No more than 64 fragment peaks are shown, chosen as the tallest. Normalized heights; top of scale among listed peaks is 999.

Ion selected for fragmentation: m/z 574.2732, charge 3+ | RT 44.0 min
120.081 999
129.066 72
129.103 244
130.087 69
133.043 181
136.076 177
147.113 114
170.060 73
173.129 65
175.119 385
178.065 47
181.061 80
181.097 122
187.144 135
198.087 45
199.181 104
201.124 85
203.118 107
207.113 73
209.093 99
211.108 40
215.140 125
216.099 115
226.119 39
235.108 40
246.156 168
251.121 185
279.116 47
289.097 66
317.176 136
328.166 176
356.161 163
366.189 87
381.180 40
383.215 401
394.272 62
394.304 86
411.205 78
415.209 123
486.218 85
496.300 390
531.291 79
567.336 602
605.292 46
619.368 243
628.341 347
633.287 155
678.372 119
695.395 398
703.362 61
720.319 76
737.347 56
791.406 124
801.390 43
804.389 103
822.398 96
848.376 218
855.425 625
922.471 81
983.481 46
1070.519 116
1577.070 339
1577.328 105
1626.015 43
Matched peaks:
| m/z | ion |
|---|---|
| 175.119 | y1 +R |
| 246.156 | y2 +A |
| 383.215 | y3 +H |
| 496.300 | y4 +I |
| 567.336 | y5 +A |
| 695.395 | y6 +Q |
| 855.425 | y7 +C(+57.02) |
| 983.481 | y8 +Q |
| 1070.519 | y9 +S |
| 226.119 | b2 +QP |
| 366.189 | y3-NH3 |
| 678.372 | y6-NH3 |
| 209.093 | b2-NH3 |
| 356.161 | b3-NH3 |
| 486.218 | b4-H2O |
| 633.287 | b5-H2O |
| 720.319 | b6-H2O |
| 848.376 | b7-H2O |
| 198.087 | internal-SQ-H2O |
| 207.113 | internal-FS-CO |
| 216.099 | internal-SQ |
| 235.108 | internal-FS |
| 251.121 | internal-FM-CO |
| 279.116 | internal-FM |
| 289.097 | internal-QC(+57.02) |
| 120.081 | imm F |
| 133.043 | imm C(cam) |
Peptide candidates:
1. QPFMFSQC(+57.02)QAIHAR | very high, 99%
Molecular formula: C75H113N23O20S2
Theoretical neutral mass: 1719.7974 Da
Error: +0.2 ppm
Bond coverage: 10 of 13
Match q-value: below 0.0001
Species: Schistosoma mansoni
Stretches of unproven order: Q1-P2, F3-F5

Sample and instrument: Biological source: Schistosoma mansoni. The sample: material: esophageal fragment; time: adult, 45 days after mouse infection. Digestion was done with trypsin.